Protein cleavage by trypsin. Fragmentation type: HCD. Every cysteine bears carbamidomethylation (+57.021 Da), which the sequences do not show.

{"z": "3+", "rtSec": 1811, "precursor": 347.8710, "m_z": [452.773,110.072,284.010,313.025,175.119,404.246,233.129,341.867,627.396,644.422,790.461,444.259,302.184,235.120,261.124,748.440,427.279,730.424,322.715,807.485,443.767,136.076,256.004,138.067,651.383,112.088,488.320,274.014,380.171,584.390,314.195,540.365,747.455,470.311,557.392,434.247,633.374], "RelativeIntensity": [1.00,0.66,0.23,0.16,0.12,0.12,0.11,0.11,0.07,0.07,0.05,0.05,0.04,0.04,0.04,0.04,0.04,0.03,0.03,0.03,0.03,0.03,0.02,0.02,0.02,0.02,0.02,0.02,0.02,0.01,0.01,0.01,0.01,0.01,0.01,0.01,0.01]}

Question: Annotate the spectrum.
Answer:
ion	m/z
y1 +R	175.12
y4 +IIR	557.39
y5 +S	644.42
y5^2	322.72
y6 +Y	807.49
y6^2	404.25
y7^2 +P	452.77
y7^3	302.18
b2 +HP	235.12
b7^2	434.25
y2-17	314.20
y3-17	427.28
y4-17	540.37
y5-17	627.40
y6-17	790.46
y7-18^2	443.77
y7-17^2	444.26
b3-18	380.17
prec-18^3	341.87
PY-28 internal	233.13
PY internal	261.12
SIIR internal	470.31
PYSIIR internal	730.42
Imm-H	110.07
Imm-R-17	112.09
Imm-Y	136.08

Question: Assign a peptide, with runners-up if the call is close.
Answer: HPYSIIRR [0.99]